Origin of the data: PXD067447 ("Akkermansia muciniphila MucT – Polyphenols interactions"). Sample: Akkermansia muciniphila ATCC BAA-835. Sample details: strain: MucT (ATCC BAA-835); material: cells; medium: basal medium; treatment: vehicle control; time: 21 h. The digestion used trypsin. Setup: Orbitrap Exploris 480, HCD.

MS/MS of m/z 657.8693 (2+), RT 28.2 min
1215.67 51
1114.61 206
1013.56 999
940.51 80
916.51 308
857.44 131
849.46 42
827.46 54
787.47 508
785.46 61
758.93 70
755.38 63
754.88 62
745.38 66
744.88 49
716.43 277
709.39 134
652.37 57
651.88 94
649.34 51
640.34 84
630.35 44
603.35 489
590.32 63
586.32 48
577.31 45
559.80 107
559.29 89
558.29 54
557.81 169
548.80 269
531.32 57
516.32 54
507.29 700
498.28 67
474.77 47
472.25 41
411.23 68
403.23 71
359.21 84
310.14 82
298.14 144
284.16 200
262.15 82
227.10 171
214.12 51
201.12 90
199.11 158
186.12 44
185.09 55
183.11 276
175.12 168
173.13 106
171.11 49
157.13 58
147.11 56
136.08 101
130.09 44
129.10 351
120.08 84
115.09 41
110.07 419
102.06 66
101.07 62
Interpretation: VTTPEAISIVER - 99%
Formula: C57H99N15O20
Monoisotopic mass: 1313.7191 Da
Backbone bonds with an ion: 10 of 11
Taxon: Akkermansia muciniphila
Order taken from the database: V10-E11
Annotation:
y1 +R 175.12
y3 +VE 403.23
y4 +I 516.32
y5 +S 603.35
y6 +I 716.43
y7 +A 787.47
y8 +E 916.51
y9 +P 1013.56
y9(2+) 507.29
y10 +T 1114.61
y10(2+) 557.81
y11 +T 1215.67
b2 +VT 201.12
y5-NH3 586.32
y9-H2O(2+) 498.28
y10-H2O(2+) 548.80
b2-H2O 183.11
b3-H2O 284.16
a2 173.13
internal TP-CO 171.11
internal TP 199.11
internal PE 227.10
internal PEA 298.14
Imm-E 102.06